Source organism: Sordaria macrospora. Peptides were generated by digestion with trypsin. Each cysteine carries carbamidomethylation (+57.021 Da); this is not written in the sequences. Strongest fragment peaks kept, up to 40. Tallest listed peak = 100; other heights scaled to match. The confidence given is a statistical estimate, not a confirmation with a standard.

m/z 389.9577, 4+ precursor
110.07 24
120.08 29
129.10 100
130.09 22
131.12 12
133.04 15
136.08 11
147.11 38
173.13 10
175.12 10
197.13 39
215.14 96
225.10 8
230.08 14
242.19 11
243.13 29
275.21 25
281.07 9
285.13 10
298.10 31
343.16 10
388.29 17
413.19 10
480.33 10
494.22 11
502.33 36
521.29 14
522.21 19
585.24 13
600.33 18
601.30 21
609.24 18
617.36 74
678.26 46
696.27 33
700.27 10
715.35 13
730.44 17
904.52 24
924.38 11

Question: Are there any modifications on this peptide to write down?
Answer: No, nothing to report.

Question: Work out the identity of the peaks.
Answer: y1-18 = 129.10 | a2 = 215.14 | y5 = 617.36 | y1 = 147.11 | y4 = 502.33 | CH internal = 298.10 | b2 = 243.13 | y2 = 275.21 | y8 = 904.52 | y1-17 = 130.09 | y10(2+) = 601.30 | y5-17 = 600.33 | y6 = 730.44 | y3 = 388.29 | imm C(cam) = 133.04 | DN internal = 230.08 | y9(2+) = 521.29 | LK internal = 242.19 | LDN internal = 343.16 | HS internal = 225.10

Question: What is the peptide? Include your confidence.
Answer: {"LELCHSSLDNLKK": "99%"}

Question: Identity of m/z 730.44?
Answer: The peak at m/z 730.44 comes from y6, that is, the last 6 residues (LDNLKK), charge 1+.

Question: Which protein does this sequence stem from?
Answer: Uncharacterized protein (SMACR_05521, A0A8S8ZW50), residues 157 to 169.